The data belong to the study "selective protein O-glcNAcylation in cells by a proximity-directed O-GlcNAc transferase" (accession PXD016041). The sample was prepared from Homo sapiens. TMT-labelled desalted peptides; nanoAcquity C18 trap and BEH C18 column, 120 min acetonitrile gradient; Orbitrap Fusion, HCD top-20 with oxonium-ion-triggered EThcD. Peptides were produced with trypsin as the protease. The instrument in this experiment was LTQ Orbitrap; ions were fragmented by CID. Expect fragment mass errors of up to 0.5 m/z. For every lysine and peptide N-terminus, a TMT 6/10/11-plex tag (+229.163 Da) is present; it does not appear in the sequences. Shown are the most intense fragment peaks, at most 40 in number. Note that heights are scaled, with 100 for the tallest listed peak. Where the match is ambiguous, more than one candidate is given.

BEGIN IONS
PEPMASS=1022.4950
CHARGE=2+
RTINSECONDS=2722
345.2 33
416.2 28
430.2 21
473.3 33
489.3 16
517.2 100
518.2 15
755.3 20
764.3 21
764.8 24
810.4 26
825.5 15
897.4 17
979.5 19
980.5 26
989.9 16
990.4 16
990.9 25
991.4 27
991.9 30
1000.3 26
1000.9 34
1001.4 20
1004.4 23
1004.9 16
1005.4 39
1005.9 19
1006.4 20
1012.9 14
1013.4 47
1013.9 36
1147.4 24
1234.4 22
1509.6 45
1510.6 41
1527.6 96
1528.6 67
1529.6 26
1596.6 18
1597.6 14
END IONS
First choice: DATPPVSPINM(ox)EDQER
P(correct): 90%
Formula: C82[13C]4H139N22[15N]O32S
Precursor error: -1.3 ppm
Backbone bonds with an ion: 5 of 15
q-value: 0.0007
Organism: Homo sapiens
Neutral mass: 2042.975 Da
Stretches of unproven order: P4-V6, P8-R16
Fragment matches: 1147.4 [y9]; 1234.4 [y10]; 1527.6 [y13]; 764.8 [y13++]; 345.2 [b1]; 416.2 [b2]; 517.2 [b3]; 810.4 [b6]; 897.4 [b7]; 755.3 [y13-H2O++]; 489.3 [a3]; 1013.4 [prec-H2O++]; 518.2 [b3 13C]; 1528.6 [y13 13C]